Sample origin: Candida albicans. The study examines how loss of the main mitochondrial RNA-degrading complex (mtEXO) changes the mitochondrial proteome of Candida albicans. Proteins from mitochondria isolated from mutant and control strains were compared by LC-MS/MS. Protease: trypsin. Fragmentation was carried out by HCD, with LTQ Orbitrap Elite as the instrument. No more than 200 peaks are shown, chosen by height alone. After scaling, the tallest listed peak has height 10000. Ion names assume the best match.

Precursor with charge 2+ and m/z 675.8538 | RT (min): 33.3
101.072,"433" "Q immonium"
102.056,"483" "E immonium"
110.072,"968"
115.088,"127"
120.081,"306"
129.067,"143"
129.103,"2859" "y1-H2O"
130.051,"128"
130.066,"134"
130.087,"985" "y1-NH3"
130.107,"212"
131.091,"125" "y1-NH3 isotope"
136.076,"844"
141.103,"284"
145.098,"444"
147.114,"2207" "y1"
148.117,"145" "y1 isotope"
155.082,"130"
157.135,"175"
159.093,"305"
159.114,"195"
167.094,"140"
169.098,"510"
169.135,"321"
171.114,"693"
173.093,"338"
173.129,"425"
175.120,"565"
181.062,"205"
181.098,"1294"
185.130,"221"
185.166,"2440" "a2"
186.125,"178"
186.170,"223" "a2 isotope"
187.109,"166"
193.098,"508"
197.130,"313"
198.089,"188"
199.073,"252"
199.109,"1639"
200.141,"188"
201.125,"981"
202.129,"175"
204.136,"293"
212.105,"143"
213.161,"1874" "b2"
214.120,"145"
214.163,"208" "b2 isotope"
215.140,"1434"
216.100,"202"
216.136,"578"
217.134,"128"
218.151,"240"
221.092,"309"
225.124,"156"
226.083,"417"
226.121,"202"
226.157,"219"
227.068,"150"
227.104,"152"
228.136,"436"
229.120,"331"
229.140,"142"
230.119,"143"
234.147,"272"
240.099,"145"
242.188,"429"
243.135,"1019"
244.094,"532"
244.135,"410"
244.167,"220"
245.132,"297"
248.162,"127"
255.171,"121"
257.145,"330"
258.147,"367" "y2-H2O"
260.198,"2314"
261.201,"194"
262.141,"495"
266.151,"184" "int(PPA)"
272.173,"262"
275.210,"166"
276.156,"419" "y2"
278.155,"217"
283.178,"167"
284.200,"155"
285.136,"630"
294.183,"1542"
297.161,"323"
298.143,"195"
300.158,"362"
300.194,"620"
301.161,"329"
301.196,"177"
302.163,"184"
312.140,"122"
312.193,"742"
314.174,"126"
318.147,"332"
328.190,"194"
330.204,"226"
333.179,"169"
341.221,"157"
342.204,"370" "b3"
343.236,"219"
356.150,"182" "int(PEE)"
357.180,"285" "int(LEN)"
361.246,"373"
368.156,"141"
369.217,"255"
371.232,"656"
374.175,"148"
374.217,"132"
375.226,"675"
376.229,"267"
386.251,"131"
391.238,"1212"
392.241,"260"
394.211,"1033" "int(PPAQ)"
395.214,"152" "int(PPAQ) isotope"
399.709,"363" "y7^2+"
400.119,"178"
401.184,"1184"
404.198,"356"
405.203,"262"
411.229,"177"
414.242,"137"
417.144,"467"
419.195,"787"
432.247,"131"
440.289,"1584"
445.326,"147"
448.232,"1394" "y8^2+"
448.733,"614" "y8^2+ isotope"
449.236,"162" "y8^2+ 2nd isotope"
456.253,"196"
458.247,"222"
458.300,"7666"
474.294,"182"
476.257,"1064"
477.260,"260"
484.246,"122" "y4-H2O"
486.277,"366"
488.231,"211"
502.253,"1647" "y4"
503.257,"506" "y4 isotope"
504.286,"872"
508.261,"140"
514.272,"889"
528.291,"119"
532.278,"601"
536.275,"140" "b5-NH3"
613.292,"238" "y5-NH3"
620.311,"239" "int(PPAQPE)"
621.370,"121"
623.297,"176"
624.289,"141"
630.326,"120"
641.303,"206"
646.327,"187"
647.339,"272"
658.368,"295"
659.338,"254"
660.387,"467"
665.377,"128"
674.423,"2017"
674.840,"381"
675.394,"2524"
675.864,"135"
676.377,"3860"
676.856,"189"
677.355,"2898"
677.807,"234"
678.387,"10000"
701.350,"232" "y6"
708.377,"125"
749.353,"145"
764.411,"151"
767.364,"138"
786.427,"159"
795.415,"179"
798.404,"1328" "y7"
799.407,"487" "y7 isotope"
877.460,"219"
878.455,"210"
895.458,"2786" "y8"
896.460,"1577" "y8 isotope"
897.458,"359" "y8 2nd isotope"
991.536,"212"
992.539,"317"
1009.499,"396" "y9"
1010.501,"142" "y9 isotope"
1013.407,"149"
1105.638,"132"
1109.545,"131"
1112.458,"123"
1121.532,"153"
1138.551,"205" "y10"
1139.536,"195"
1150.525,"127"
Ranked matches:
  VLENPPAQPEEK (confidence 99%)
Mods: none; Calculated mass: 1349.6827 Da; Mass error: +7.7 ppm; Backbone bonds with an ion: 8 of 11; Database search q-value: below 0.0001; Precursor neutral mass: 1349.693 Da; Order not fixed by the main ion series: V1-L2, A7-Q8, P9-E10